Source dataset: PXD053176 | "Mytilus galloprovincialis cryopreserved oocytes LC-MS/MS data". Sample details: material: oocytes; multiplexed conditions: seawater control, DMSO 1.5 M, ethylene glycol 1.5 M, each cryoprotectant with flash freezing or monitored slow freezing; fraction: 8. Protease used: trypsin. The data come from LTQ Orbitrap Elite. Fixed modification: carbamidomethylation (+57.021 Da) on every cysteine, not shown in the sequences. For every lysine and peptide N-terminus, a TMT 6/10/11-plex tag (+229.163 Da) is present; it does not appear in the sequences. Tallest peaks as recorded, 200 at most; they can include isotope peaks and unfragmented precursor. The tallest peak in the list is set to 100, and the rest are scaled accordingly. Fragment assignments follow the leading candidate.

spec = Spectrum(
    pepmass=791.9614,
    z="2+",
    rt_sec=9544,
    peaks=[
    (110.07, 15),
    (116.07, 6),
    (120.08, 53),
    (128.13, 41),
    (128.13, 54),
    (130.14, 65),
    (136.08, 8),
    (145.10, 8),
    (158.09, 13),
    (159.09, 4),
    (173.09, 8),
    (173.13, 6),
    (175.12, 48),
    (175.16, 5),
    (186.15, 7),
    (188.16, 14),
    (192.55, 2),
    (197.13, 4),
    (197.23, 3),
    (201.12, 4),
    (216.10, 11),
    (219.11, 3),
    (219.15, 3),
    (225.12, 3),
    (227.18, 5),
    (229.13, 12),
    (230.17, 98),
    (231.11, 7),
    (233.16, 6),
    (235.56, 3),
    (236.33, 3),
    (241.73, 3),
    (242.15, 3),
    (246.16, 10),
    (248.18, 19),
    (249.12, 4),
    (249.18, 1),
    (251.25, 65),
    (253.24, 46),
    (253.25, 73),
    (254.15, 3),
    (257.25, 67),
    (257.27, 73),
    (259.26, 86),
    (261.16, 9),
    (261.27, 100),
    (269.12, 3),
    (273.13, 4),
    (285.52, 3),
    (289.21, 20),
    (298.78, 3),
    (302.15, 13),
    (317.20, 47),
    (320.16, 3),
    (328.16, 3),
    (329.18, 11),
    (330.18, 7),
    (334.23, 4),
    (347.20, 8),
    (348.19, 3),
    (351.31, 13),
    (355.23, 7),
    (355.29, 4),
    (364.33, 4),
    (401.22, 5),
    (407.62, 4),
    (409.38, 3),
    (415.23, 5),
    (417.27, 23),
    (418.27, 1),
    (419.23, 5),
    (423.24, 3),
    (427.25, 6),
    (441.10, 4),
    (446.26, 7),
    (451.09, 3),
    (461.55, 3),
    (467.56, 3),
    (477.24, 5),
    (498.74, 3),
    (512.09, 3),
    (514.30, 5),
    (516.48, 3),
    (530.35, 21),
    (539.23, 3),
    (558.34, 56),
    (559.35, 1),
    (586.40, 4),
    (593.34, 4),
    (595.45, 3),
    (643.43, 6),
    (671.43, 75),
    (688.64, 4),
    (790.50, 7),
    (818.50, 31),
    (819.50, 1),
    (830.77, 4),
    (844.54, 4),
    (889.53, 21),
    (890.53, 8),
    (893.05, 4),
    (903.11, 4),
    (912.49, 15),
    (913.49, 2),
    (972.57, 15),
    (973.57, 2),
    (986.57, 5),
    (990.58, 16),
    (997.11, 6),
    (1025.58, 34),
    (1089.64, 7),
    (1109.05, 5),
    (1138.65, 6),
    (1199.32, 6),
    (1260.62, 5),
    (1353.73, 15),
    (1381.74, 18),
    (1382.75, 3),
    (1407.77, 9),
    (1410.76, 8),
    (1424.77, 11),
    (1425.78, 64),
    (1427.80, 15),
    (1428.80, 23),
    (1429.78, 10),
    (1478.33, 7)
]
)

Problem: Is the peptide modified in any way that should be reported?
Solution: No modifications to list.

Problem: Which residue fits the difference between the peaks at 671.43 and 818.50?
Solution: gap=147.07; residue=phenylalanine (F); residue mass=147.07

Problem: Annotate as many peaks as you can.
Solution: 120.08 = imm. F; 128.13 = reporter ion; 128.13 = reporter ion; 130.14 = reporter ion; 158.09 = y1-NH3; 175.12 = y1; 229.13 = y2-NH3; 230.17 = intact tag; 246.16 = y2; 289.21 = a1; 302.15 = internal FAT-H2O; 317.20 = b1; 320.16 = internal FAT; 330.18 = y3-NH3; 347.20 = y3; 348.19 = internal TVF; 355.23 = internal QIL; 417.27 = a2; 418.27 = a2 M+1; 419.23 = internal FATV; 427.25 = b2-H2O; 477.24 = y4-NH3; 530.35 = a3; 558.34 = b3; 559.35 = b3 M+1; 593.34 = y5; 643.43 = a4; 671.43 = b4; 790.50 = a5; 818.50 = b5; 819.50 = b5 M+1; 889.53 = b6; 912.49 = y8; 913.49 = y8 M+1; 972.57 = b7-H2O; 973.57 = b7-H2O M+1; 990.58 = b7; 1025.58 = y9; 1138.65 = y10

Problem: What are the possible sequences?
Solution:
* SQILFATVFTAR (0.99)

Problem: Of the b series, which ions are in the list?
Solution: b1, b3, b4, b5, b6 and b7.

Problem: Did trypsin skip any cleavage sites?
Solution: None.